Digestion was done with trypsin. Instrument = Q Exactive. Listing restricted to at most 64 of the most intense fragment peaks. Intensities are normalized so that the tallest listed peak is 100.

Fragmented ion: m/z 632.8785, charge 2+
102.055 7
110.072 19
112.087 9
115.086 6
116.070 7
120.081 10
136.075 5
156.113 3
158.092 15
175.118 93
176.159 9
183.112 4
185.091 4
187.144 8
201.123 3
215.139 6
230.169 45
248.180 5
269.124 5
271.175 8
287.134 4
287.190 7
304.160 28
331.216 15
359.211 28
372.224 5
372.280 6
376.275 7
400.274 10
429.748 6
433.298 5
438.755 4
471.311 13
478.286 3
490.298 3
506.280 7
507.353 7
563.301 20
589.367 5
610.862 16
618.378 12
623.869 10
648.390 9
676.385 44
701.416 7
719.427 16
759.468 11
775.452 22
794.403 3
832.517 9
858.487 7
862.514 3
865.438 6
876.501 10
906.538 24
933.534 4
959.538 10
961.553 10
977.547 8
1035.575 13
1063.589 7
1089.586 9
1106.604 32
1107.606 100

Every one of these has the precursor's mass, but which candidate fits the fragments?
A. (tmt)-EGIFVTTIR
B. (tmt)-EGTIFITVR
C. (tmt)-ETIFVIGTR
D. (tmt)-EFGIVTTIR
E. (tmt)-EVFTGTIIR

(tmt)-EFGIVTTIR (D). Looking at matched b and y ions, we get 9 for A, 3 for B, 3 for C, 12 for D and 4 for E.

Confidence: 99%
Fragment matches:
m/z 175.118: y1+
m/z 490.298: y4+
m/z 589.367: y5+
m/z 759.468: y7+
m/z 906.538: y8+
m/z 359.211: b1+
m/z 506.280: b2+
m/z 563.301: b3+
m/z 676.385: b4+
m/z 775.452: b5+
m/z 876.501: b6+
m/z 977.547: b7+
m/z 158.092: y1-NH3+
m/z 271.175: y2-NH3+
m/z 372.224: y3-NH3+
m/z 858.487: b6-H2O+
m/z 959.538: b7-H2O+
m/z 331.216: a1+
m/z 478.286: a2+
m/z 648.390: a4+
m/z 623.869: precursor-H2O++
m/z 183.112: int(VT-H2O)
m/z 187.144: int(TI-CO)
m/z 201.123: int(VT)
m/z 215.139: int(TI)
m/z 102.055: Imm-E
m/z 112.087: Imm-R-NH3
m/z 120.081: Imm-F
m/z 230.169: tag ion